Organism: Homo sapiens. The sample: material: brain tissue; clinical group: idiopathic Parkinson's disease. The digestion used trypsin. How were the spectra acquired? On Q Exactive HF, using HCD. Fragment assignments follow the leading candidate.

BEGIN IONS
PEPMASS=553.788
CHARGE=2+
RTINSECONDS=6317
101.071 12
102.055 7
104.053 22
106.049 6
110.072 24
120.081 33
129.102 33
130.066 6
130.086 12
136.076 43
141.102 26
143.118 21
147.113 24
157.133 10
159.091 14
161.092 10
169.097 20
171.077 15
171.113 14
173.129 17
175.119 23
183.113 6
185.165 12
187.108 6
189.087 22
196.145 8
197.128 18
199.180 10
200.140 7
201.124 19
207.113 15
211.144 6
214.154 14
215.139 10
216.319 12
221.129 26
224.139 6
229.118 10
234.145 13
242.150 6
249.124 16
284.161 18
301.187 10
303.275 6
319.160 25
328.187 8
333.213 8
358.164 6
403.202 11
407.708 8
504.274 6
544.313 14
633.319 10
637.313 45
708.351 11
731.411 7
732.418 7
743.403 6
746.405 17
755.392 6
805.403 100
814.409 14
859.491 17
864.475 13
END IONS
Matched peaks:
y1 175.119
y5 637.313
y5++ 319.160
y6 708.351
y7 805.403
y7++ 403.202
b2 189.087
b2-H2O 171.077
b3-H2O 284.161
a2 161.092
imm(M) 104.053
imm(F) 120.081
Likeliest peptide: TSLPAPMFSR, very high, 99%
Modified residues: none
Formula: C49H79N13O14S
Backbone bonds with an ion: 5 of 9
Organism: Homo sapiens
Residues whose order the peaks leave open: T1-S2, P6-S9